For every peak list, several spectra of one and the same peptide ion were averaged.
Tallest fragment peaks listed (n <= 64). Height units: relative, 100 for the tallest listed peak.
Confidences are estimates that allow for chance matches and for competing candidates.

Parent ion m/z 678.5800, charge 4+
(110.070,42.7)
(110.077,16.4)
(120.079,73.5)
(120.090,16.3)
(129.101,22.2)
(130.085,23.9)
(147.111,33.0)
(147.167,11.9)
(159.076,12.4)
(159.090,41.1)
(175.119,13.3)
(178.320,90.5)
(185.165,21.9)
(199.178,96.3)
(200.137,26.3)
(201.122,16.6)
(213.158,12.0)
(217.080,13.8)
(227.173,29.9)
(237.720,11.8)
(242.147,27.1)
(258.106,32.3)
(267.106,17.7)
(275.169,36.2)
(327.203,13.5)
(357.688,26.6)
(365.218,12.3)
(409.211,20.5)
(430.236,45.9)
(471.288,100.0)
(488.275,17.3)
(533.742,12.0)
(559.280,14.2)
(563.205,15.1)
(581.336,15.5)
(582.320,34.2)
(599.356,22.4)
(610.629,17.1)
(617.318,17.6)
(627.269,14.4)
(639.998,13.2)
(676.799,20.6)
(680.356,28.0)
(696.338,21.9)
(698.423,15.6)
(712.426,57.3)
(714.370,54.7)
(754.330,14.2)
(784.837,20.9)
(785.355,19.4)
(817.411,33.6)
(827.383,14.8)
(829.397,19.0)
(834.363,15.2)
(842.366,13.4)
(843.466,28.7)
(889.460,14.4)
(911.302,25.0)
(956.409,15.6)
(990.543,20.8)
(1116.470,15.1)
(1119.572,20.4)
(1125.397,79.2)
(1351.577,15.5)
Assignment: IIN(+0.98)GGEHADNN(+0.98)VDIQEFMIQPVGAK (low); else IIN(+0.98)GGEHADN(+0.98)NVDIQEFMIQPVGAK (low); else IINGGEHADN(+0.98)N(+0.98)VDIQEFMIQPVGAK (very low)
Source protein: Enolase (eno, P0A6P9) | Location: 153-177 | Organism: Escherichia coli
Ions assigned under the best match:
(110.070,42.7) "Imm-H"
(110.077,16.4) "?"
(120.079,73.5) "Imm-F"
(120.090,16.3) "?"
(129.101,22.2) "y1-H2O+"
(130.085,23.9) "y1-NH3+"
(147.111,33.0) "y1+"
(147.167,11.9) "?"
(159.076,12.4) "?"
(159.090,41.1) "?"
(175.119,13.3) "?"
(178.320,90.5) "?"
(185.165,21.9) "?"
(199.178,96.3) "a2+"
(200.137,26.3) "y2-H2O+"
(201.122,16.6) "y2-NH3+"
(213.158,12.0) "?"
(217.080,13.8) "?"
(227.173,29.9) "b2+"
(237.720,11.8) "?"
(242.147,27.1) "?"
(258.106,32.3) "?"
(267.106,17.7) "?"
(275.169,36.2) "y3+"
(327.203,13.5) "?"
(357.688,26.6) "?"
(365.218,12.3) "?"
(409.211,20.5) "?"
(430.236,45.9) "?"
(471.288,100.0) "y5+"
(488.275,17.3) "?"
(533.742,12.0) "?"
(559.280,14.2) "?"
(563.205,15.1) "?"
(581.336,15.5) "?"
(582.320,34.2) "y6-NH3+"
(599.356,22.4) "y6+"
(610.629,17.1) "?"
(617.318,17.6) "?"
(627.269,14.4) "?"
(639.998,13.2) "?"
(676.799,20.6) "?"
(680.356,28.0) "?"
(696.338,21.9) "?"
(698.423,15.6) "?"
(712.426,57.3) "y7+"
(714.370,54.7) "?"
(754.330,14.2) "?"
(784.837,20.9) "?"
(785.355,19.4) "?"
(817.411,33.6) "?"
(827.383,14.8) "?"
(829.397,19.0) "?"
(834.363,15.2) "?"
(842.366,13.4) "?"
(843.466,28.7) "y8+"
(889.460,14.4) "?"
(911.302,25.0) "?"
(956.409,15.6) "?"
(990.543,20.8) "y9+"
(1116.470,15.1) "?"
(1119.572,20.4) "y10+"
(1125.397,79.2) "?"
(1351.577,15.5) "b13+"

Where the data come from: The origin of the sample is Escherichia coli. Acquired with HCD fragmentation.